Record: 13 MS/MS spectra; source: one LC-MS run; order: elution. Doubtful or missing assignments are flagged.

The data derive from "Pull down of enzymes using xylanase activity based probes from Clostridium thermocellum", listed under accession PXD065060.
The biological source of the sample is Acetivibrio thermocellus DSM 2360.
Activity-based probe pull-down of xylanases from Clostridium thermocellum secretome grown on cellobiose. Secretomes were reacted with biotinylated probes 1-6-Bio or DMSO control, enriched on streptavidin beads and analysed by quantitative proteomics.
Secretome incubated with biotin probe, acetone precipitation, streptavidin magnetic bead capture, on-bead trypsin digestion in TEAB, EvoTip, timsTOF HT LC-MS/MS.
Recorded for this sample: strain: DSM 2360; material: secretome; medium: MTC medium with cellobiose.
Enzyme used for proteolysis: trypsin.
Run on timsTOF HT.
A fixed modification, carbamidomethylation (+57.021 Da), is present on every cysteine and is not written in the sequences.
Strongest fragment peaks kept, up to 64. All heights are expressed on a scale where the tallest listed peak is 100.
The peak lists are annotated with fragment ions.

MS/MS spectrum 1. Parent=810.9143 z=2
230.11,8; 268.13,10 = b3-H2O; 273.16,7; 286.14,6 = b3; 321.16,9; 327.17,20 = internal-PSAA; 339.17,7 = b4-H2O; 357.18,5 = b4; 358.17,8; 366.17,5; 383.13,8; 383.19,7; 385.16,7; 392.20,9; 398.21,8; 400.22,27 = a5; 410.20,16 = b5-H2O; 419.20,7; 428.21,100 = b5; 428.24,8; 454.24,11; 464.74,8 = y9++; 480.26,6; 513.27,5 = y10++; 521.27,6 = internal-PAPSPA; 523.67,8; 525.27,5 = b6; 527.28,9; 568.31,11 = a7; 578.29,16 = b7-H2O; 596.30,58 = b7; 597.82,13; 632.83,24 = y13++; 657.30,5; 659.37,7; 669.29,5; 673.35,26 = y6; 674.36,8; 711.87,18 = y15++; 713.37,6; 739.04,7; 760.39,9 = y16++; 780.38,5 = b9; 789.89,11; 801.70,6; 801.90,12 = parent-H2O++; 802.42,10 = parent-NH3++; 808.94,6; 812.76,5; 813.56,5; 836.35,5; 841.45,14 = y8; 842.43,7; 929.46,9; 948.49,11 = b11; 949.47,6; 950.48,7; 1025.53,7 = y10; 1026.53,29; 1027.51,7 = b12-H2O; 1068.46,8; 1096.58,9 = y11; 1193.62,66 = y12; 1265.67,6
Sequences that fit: {"TPSAAPAPSPAPAQETK": "99%"}
Mods: none; Calculated monoisotopic mass: 1619.8155 Da; Share of listed intensity explained: 65%; Protein match: Biotin/lipoyl attachment domain-containing protein (Cthe_0700, A3DDA6); Neutral mass: 1619.814 Da

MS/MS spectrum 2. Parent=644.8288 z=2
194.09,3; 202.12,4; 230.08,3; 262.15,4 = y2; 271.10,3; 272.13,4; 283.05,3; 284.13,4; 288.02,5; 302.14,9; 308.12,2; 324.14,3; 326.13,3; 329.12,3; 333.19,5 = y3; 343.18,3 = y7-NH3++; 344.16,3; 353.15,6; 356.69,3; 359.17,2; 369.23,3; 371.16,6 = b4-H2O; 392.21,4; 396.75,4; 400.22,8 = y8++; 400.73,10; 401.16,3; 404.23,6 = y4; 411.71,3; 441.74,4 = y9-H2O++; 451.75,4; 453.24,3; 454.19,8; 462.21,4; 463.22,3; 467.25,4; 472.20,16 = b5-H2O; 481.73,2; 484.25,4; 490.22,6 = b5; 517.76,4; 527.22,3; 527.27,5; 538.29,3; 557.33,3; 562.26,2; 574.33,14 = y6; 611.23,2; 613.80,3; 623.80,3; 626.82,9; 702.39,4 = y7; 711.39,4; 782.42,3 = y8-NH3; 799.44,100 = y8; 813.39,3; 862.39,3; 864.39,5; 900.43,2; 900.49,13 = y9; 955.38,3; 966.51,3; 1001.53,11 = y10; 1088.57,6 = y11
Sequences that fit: {"AESTTPQGIAASR": "99%"}
Mods: none; Calculated monoisotopic mass: 1287.6419 Da; Share of listed intensity explained: 54%; Protein match: Beta-xylanase (Cthe_0912, A3DDW7); Neutral mass: 1287.643 Da

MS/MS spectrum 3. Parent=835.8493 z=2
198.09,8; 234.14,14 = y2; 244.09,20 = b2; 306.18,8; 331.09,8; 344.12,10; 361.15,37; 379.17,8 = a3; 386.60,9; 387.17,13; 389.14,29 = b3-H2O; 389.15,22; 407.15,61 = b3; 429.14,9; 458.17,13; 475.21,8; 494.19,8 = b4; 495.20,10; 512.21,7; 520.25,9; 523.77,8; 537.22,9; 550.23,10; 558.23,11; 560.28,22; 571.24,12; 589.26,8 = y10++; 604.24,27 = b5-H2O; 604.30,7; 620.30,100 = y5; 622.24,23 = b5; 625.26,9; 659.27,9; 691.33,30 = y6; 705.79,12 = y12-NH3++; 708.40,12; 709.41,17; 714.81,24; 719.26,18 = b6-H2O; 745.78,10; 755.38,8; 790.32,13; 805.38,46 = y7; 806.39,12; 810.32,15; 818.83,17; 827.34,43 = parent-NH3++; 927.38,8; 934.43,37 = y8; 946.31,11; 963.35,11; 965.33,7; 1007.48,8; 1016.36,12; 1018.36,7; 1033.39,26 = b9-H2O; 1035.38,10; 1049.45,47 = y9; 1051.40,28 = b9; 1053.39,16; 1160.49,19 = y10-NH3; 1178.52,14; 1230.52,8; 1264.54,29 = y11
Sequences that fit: {"ENYSQDENAPW[+31.9898]ASK": "85%"}
Mods: dioxidation on W11; Calculated monoisotopic mass: 1669.6856 Da; Share of listed intensity explained: 55%; Protein match: Beta-xylanase (Cthe_1838, A3DGI0); Neutral mass: 1669.684 Da

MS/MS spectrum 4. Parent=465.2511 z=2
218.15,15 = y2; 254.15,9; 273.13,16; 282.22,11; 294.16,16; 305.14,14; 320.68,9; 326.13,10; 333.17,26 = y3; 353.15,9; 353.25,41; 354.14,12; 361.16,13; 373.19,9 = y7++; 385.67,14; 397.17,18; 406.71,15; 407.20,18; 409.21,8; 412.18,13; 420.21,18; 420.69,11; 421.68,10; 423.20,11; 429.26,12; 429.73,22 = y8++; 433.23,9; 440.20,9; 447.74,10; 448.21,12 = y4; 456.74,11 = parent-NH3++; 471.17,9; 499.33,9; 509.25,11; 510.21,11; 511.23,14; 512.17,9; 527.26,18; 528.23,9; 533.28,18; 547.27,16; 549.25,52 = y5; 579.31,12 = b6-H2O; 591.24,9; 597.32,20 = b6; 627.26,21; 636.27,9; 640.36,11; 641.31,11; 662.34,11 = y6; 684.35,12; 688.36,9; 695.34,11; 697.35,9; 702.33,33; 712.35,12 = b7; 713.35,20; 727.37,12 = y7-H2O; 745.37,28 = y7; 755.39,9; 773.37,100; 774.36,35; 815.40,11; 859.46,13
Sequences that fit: {"AIT[-18.0106]LTDDAK": "90%"}
Mods: dehydration on T3; Calculated monoisotopic mass: 928.4866 Da; Share of listed intensity explained: 24%; Protein match: Beta-xylanase (Cthe_0912, A3DDW7); Neutral mass: 928.488 Da

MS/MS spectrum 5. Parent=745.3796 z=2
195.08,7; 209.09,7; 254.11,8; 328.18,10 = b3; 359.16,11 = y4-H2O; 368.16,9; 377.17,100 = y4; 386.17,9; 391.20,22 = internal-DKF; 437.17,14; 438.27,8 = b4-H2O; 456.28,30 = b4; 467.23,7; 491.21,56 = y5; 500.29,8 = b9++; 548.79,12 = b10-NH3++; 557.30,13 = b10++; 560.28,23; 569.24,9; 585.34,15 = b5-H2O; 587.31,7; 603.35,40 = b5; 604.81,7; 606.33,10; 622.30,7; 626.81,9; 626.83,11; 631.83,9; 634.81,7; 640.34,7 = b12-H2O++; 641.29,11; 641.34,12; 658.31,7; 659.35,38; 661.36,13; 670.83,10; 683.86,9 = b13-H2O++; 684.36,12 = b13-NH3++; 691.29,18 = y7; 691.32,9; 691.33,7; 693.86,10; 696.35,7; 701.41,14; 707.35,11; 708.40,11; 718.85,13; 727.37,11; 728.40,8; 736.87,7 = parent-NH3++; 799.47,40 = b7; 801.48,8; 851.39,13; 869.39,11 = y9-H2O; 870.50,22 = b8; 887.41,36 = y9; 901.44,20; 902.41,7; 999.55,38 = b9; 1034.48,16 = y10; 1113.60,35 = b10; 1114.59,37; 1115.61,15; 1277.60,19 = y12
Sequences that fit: {"VIDKFPVAENPSSS": "99%"}
Mods: none; Calculated monoisotopic mass: 1488.7460 Da; Share of listed intensity explained: 57%; Protein match: Beta-xylanase (Cthe_0912, A3DDW7); Neutral mass: 1488.745 Da

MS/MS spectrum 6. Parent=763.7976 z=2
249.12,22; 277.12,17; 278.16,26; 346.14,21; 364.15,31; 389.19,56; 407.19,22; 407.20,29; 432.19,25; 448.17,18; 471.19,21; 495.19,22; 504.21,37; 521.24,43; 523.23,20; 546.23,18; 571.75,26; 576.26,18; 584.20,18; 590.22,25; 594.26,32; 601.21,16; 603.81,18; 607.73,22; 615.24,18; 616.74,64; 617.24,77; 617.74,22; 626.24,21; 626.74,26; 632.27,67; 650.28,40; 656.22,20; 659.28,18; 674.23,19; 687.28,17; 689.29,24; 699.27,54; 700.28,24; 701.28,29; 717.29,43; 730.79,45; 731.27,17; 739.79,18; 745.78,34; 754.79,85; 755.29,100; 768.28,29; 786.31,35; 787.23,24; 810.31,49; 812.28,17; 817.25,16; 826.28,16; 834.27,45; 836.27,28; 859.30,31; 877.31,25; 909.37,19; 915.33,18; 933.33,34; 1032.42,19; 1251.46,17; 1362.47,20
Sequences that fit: not identified
Neutral mass: 1525.581 Da

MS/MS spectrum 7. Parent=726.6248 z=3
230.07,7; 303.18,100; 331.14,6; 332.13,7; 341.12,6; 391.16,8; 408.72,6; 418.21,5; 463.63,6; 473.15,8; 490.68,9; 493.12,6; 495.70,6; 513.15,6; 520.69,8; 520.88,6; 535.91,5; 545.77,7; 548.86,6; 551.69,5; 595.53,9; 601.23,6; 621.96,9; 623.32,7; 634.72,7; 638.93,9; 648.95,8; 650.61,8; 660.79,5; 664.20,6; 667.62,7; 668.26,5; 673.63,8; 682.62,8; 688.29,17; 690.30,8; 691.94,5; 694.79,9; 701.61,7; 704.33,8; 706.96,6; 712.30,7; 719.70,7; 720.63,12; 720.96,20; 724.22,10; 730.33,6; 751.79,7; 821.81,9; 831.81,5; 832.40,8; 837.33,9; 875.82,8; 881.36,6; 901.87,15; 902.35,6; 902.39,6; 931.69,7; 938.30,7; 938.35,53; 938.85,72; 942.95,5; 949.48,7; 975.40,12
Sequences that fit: no peptide assigned
Neutral mass: 2176.853 Da

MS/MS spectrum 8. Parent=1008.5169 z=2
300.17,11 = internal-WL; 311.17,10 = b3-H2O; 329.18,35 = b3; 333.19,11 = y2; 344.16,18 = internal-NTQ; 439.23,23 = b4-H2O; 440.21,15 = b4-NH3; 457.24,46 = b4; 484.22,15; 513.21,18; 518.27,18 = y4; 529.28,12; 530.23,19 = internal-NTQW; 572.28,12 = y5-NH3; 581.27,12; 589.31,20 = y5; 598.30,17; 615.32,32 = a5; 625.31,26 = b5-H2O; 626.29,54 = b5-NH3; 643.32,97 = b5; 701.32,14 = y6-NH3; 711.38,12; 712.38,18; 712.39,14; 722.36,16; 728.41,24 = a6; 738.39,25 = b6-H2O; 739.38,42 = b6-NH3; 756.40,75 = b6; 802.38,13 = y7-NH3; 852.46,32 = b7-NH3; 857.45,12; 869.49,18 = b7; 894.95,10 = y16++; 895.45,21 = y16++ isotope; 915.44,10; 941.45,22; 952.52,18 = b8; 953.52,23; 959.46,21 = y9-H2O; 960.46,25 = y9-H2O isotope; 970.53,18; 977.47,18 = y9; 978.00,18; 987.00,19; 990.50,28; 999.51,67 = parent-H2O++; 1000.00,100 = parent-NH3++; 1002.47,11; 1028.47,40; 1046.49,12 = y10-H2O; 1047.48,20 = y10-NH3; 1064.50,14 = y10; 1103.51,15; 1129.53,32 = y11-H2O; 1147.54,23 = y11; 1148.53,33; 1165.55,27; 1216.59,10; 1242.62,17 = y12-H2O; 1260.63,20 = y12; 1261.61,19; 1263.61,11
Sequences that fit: {"INTQWLLT[-18.0106]SGTTEANAWK": "30%", "INTQWLLTSGT[-18.0106]TEANAWK": "20%", "INTQWLLTSGTT[-18.0106]EANAWK": "15%", "INTQWLLTS[-18.0106]GTTEANAWK": "10%"}
Neutral mass: 2015.019 Da

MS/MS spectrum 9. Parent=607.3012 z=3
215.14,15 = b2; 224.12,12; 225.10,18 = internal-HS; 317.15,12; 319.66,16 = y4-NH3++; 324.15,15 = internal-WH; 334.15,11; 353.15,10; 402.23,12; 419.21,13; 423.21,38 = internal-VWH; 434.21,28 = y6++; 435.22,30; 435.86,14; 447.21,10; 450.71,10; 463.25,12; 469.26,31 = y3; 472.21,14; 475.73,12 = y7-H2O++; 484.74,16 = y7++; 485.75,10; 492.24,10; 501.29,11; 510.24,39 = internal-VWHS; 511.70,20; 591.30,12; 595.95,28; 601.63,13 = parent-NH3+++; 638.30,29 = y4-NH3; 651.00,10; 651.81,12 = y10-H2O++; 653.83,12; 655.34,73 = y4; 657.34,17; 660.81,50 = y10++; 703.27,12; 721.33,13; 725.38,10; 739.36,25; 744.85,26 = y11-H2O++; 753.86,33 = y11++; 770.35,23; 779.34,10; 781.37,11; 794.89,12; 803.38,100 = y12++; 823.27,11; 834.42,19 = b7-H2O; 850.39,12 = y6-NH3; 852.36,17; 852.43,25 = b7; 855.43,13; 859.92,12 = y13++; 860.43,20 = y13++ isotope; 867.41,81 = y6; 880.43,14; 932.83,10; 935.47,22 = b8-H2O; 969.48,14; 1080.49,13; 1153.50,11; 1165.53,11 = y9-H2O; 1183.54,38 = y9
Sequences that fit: {"TLVWHSQTPDWFFR": "99%"}
Mods: none; Calculated monoisotopic mass: 1818.8842 Da; Share of listed intensity explained: 61%; Protein match: Beta-xylanase (Cthe_1838, A3DGI0); Neutral mass: 1818.882 Da

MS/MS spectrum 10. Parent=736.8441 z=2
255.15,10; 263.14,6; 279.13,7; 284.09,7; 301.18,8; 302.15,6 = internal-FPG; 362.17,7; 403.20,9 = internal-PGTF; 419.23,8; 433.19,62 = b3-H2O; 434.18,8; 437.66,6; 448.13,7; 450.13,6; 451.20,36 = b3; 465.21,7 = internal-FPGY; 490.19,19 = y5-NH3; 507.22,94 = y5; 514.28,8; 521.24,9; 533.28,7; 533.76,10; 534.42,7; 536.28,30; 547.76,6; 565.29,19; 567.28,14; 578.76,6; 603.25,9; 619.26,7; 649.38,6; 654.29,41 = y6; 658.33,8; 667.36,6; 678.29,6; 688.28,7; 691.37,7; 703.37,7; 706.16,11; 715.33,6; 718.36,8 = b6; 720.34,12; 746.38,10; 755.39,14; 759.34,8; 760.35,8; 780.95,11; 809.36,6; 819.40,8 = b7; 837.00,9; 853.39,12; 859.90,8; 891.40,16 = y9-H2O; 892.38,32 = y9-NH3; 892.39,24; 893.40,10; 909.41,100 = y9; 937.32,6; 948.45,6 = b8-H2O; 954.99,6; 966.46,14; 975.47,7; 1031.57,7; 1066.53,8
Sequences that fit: {"YTWIPGTFPGYGN": "90%"}
Mods: none; Calculated monoisotopic mass: 1471.6772 Da; Share of listed intensity explained: 49%; Protein match: Endo-1,4-beta-xylanase Z (xynZ, P10478); Neutral mass: 1471.674 Da

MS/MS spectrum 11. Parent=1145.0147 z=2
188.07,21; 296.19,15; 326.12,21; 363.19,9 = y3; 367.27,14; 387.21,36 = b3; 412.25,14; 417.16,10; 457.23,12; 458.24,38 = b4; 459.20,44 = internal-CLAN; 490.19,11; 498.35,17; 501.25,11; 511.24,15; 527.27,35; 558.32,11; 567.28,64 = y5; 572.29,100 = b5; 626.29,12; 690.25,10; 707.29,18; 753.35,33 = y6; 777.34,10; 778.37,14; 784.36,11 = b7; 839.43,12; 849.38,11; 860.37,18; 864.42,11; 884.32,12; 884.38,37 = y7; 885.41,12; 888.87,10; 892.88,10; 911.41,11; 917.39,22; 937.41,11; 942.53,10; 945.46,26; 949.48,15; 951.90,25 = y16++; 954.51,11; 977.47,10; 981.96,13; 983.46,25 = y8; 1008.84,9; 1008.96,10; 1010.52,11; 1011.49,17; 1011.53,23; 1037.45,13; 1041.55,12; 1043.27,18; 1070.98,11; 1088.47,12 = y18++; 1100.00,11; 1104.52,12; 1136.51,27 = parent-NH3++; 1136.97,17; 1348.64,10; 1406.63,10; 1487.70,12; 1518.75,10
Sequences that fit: {"ICLANPN[+0.9840]CNTFVMWGFTDK": "80%", "ICLANPNCN[+0.9840]TFVMWGFTDK": "10%", "ICLAN[+0.9840]PNCNTFVMWGFTDK": "5%"}
Protein match: Endo-1,4-beta-xylanase Z (xynZ, P10478); Neutral mass: 2288.015 Da

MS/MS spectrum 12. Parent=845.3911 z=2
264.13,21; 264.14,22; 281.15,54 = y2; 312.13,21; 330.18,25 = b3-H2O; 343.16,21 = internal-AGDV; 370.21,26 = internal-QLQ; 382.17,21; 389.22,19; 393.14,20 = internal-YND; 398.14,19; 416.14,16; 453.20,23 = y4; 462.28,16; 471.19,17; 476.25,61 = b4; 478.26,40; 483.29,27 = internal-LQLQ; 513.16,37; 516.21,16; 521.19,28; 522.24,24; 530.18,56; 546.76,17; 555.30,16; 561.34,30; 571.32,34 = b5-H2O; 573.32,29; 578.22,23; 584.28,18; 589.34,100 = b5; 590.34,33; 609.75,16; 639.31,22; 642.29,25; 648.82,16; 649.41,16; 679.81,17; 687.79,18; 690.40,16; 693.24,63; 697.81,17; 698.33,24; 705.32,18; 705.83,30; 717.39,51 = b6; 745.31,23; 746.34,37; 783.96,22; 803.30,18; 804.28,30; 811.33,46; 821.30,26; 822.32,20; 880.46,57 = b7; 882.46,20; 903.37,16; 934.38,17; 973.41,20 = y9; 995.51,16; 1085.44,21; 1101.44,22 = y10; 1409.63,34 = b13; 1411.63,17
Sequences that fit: {"FSLQLQYNDGAGDVY": "85%"}
Mods: none; Calculated monoisotopic mass: 1688.7682 Da; Share of listed intensity explained: 33%; Protein match: Beta-xylanase (Cthe_1838, A3DGI0); Neutral mass: 1688.768 Da

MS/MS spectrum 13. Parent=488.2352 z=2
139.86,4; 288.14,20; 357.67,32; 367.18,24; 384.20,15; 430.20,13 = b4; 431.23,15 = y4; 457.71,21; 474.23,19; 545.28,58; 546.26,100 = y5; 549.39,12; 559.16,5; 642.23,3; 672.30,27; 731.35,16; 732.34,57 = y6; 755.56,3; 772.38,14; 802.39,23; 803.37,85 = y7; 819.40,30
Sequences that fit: {"TAAWN[+0.9840]GAQR": "98%"}
Mods: deamidation on N5; Calculated monoisotopic mass: 974.4570 Da; Share of listed intensity explained: 45%; Protein match: Beta-xylanase (Cthe_0912, A3DDW7); Neutral mass: 974.456 Da